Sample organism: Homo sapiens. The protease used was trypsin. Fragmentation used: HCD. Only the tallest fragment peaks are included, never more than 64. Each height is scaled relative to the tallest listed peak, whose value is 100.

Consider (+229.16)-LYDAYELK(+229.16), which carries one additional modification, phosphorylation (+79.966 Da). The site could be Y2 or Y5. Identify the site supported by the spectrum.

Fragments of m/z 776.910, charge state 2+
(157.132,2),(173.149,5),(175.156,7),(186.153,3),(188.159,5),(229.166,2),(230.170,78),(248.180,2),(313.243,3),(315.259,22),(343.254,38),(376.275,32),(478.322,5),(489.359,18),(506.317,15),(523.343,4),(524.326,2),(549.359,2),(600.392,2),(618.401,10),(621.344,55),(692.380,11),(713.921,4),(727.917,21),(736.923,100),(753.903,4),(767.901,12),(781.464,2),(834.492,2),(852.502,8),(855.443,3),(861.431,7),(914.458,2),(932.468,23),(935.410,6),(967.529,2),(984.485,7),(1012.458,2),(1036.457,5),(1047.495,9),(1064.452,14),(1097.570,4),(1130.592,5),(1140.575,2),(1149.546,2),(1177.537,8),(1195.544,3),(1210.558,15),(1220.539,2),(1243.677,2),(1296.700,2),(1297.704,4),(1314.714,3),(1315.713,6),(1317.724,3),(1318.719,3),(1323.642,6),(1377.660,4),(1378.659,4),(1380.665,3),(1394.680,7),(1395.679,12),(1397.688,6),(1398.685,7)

It is on Y5, making the peptide (+229.16)-LYDAY(+79.97)ELK(+229.16). The signal assigned to b2 at 506.317, b3 at 621.344 and y5 at 932.468 is compatible with Y5 and not with Y2.

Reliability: confident, 99%
Labelled peaks:
intact tag	230.170
b3	621.344
b1	343.254
y1	376.275
y5	932.468
a1	315.259
precursor-H3PO4²⁺	727.917
y2	489.359
b2	506.317
y7	1210.558
b6	1064.452
precursor-H2O²⁺	767.901
b4	692.380
y3	618.401
y6	1047.495
b7	1177.537
y4	861.431
b5	935.410
a2	478.322
a6	1036.457
y3-H2O	600.392
y5-H2O	914.458
a7	1149.546